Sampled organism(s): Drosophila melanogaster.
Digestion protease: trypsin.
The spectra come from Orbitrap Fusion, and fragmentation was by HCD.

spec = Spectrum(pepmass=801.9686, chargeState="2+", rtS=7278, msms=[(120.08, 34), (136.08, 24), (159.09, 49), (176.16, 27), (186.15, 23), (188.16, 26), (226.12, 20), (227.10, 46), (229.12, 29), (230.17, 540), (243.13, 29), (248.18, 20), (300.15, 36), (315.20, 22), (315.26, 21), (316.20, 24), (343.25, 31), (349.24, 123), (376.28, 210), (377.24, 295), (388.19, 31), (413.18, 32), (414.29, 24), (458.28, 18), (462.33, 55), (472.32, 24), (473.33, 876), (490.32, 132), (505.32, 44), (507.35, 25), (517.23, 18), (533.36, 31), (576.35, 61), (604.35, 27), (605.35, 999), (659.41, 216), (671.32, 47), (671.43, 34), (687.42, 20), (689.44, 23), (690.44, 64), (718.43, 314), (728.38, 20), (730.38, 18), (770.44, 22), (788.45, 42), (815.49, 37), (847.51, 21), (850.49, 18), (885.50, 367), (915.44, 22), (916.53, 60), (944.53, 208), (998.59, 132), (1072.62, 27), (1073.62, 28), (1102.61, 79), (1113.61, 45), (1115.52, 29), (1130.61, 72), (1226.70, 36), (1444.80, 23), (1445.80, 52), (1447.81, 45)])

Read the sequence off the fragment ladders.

Charge 2+ and m/z 801.9686 put the neutral mass of the precursor at 1601.923 Da.

Reading from the C-terminal end, the y series starts at water plus a proton (19.018):
y1 376.28: +357.26 = K(+229.16)
y2 473.33: +97.05 = P
y3 659.41: +186.08 = W
y4 788.45: +129.04 = E
y5 885.50: +97.05 = P
y6 998.59: +113.09 = L/I
y7 1113.61: +115.02 = D
y8 1226.70: +113.09 = L/I
MH+ minus the last y ion: 376.23 = F with the terminal +229.16

b series, reading in from the N-terminus, initial value a proton (1.007):
b1 377.24: +376.23 = F with the terminal +229.16
b2 490.32: +113.08 = L/I
b3 605.35: +115.03 = D
b4 718.43: +113.08 = L/I
b5 815.49: +97.06 = P
b6 944.53: +129.04 = E
b7 1130.61: +186.08 = W
From the final b ion to the full peptide (MH+, water subtracted): 454.31 = a gap that fits K(+229.16) + P (order open)

Spectrum assigned to [TMT6plex]-FIDLPEWPK[TMT6plex] (calc. 1601.922 Da). Note that the steps do not separate L from I.

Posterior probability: 99%
Annotation: 120.08 is immonium F, 159.09 is immonium W, 227.10 is int(PE), 229.12 is int(ID), 230.17 is whole tag, 349.24 is a1, 376.28 is y1, 377.24 is b1, 413.18 is int(PEW), 462.33 is a2, 473.33 is y2, 490.32 is b2, 605.35 is b3, 659.41 is y3, 690.44 is a4, 718.43 is b4, 770.44 is y4-18, 788.45 is y4, 815.49 is b5, 885.50 is y5, 916.53 is a6, 944.53 is b6, 998.59 is y6, 1102.61 is a7, 1113.61 is y7, 1130.61 is b7, 1226.70 is y8